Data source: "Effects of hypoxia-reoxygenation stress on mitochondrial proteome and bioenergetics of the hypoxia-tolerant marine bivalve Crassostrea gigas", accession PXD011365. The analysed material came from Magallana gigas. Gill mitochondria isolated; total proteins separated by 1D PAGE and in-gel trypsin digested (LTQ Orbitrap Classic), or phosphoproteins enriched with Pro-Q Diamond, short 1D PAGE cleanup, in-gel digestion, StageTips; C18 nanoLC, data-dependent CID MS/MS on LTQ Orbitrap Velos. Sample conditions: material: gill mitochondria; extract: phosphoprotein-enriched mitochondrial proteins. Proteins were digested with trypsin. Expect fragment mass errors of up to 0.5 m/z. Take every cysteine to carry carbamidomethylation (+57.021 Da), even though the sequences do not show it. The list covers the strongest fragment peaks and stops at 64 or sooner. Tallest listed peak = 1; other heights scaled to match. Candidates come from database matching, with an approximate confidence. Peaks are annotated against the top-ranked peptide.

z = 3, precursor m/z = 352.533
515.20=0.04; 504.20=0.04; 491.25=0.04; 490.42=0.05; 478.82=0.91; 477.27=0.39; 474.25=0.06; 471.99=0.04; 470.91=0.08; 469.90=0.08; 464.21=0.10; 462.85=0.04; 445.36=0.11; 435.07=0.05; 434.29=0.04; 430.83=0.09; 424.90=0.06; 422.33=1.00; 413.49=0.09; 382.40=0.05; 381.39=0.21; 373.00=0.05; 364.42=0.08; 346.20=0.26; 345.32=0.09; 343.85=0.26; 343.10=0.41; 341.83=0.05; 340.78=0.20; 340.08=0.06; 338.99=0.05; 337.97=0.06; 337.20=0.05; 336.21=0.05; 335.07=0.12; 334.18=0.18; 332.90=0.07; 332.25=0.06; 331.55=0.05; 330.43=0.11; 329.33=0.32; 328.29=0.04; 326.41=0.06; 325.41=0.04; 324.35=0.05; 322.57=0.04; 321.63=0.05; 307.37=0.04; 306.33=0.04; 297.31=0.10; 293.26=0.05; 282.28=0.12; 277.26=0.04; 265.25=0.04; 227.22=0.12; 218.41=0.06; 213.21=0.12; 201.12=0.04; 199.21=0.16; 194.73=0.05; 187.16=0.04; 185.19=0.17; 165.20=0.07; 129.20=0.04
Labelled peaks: 329.33 y3 +PGR; 422.33 y7++; 478.82 y8++ +L; 213.21 b2 +VL; 364.42 b6++
Shortlist:
  VLKEQEPGR [75%]
Measured neutral mass: 1054.577 Da